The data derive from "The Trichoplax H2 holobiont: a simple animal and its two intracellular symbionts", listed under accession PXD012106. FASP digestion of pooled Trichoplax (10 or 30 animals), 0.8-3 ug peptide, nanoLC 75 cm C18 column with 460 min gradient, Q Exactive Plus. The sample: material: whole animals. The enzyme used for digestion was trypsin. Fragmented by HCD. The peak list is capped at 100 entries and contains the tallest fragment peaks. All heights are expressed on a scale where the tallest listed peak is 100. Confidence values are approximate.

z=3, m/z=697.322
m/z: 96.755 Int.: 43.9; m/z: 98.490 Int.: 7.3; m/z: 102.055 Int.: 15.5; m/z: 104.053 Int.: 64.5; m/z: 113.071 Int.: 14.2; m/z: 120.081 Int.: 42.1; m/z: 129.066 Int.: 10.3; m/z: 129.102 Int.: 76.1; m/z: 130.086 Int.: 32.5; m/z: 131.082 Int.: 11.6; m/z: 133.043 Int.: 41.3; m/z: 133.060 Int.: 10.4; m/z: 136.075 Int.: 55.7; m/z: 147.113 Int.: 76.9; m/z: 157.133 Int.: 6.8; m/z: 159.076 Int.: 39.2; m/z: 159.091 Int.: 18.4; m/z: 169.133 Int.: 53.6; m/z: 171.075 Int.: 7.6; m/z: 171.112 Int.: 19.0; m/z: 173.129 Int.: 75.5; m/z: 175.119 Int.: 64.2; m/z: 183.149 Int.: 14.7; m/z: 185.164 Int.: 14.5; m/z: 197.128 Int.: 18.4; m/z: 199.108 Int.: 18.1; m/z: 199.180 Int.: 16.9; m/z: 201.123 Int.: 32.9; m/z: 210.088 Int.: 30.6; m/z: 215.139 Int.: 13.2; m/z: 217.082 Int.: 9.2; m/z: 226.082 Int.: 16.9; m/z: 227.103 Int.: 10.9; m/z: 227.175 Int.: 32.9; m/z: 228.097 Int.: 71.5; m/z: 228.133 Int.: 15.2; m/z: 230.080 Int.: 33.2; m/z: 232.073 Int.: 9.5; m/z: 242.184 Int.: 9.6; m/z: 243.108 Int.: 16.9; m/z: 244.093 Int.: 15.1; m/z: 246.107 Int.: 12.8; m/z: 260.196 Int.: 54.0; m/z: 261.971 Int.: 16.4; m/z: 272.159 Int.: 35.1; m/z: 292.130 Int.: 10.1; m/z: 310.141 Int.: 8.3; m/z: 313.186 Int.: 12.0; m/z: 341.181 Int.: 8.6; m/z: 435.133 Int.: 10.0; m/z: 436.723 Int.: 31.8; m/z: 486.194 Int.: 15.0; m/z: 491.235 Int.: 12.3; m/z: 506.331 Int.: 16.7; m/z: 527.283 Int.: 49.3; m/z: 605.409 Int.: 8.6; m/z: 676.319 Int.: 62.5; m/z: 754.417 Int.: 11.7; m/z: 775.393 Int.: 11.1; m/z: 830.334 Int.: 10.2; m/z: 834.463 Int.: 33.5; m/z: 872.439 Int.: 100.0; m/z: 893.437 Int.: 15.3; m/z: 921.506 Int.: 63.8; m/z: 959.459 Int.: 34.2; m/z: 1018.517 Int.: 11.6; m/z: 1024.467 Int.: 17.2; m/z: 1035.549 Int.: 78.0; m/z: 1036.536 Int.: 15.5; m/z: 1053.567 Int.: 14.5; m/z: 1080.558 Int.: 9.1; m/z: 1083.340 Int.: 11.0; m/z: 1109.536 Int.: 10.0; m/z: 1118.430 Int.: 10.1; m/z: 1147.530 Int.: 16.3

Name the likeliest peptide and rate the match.
NENQIC(+57.02)AIGMSPVGQGVC(+57.02)R, near certain

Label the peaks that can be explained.
102.06 -> E immonium, 104.05 -> M immonium, 133.04 -> C(cam) immonium, 175.12 -> y1, 226.08 -> b2-H2O, 243.11 -> internal GQG, 244.09 -> b2, 341.18 -> internal SPVG, 436.72 -> y8++, 486.19 -> b4, 491.24 -> y4, 676.32 -> y6, 775.39 -> y7, 872.44 -> y8, 1147.53 -> y11
Likely also present: ASSLNSNDVFVLK (2+, m/z 697.37): 147.11 -> y1, 159.08 -> b2, 246.11 -> b3, 260.20 -> y2, 506.33 -> y4, 921.51 -> y8, 1035.55 -> y9